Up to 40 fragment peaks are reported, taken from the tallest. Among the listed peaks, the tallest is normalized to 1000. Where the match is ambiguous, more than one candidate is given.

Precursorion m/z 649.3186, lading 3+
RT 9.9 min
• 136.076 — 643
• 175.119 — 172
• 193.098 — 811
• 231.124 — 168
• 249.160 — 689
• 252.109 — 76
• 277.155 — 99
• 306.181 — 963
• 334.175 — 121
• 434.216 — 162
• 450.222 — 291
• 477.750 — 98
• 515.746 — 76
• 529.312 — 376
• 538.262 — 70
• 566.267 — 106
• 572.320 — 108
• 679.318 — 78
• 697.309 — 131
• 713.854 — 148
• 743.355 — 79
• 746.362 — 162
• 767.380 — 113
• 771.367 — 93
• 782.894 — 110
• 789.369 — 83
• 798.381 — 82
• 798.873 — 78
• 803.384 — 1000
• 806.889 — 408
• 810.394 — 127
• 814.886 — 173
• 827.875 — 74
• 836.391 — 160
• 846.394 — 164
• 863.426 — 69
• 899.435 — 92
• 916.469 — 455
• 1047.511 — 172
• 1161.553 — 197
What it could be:
1. (cam)-YIADKHNMLGGC(cam)PKER (85%)
Monoisotopic mass: 1944.9298 Da | Precursor mass error: +2.1 ppm | Cleavages seen: 11 of 15 | Protein match: Glutathione S-transferase class-mu 26 kDa isozyme (P08515) | Species: Schistosoma japonicum | Order taken from the database: K5-H6, G11-C12, P13-E15
Ion assignments:
136.08: immonium Y
175.12: y1
193.10: a1
252.11: internal-HN
306.18: a2
334.18: b2
450.22: b7++
515.75: b8++
529.31: y4
538.26: y14+++
713.85: y12++
746.36: y6
767.38: b6-H2O
771.37: y13++
798.38: y14-NH3++
803.38: y7
806.89: y14++
863.43: y15++
899.44: b7
916.47: y8
1047.51: y9
1161.55: y10

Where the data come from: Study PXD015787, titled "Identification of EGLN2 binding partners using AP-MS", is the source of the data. The specimen is from Homo sapiens. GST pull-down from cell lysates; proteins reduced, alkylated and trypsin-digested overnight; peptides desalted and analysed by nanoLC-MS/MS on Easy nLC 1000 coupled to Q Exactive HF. Conditions of this sample: material: cell lysate GST pull-down; extract: GST affinity purification, tryptic peptides. Enzyme used for proteolysis: trypsin. Frag. method: HCD.